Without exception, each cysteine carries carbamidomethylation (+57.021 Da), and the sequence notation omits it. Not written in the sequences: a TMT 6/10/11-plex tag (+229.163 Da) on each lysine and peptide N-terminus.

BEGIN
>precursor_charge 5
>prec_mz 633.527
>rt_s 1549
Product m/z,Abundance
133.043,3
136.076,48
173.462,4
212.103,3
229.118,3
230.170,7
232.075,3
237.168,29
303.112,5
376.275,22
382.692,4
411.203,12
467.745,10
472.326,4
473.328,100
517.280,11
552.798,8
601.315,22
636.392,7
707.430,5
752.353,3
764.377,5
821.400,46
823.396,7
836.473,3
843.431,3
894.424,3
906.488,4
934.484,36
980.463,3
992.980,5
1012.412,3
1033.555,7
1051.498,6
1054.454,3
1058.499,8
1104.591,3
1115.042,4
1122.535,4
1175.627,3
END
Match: EGGQYGLVAACAAGGQGHAMIVEAYPK - 99%
Modifications: only the fixed ones; Chemical formula: C133[13C]8H221N35[15N]2O41S2; Monoisotopic mass: 3162.5996 Da; Explained intensity: 81%; Bonds covered: 15 of 26; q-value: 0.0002; Protein's organism: Homo sapiens; Neutral mass: 3162.599 Da; Residues the ladder does not order: E1-Q4, C11-A19
Annotated peaks: 133.043 immonium C(cam); 136.076 immonium Y; 229.118 internal-VE; 230.170 cleaved tag; 232.075 internal-AC; 237.168 y2++; 303.112 internal-AAC; 376.275 y1+; 473.328 y2+; 601.315 b4+; 636.392 y3+; 707.430 y4+; 764.377 b5+; 821.400 b6+; 836.473 y5+; 906.488 a7+; 934.484 b7+; 992.980 b19++; 1033.555 b8+; 1058.499 b20++; 1104.591 b9+; 1115.042 b21++; 1175.627 b10+

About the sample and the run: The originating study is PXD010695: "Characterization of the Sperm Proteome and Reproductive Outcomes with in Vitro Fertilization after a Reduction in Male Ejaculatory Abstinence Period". Derived from Homo sapiens. Experimental condition: material: sperm from semen; clinical group: normal. Proteins were subjected to digestion with trypsin. Mass spectrometer: Orbitrap Fusion. Fragmentation method: HCD.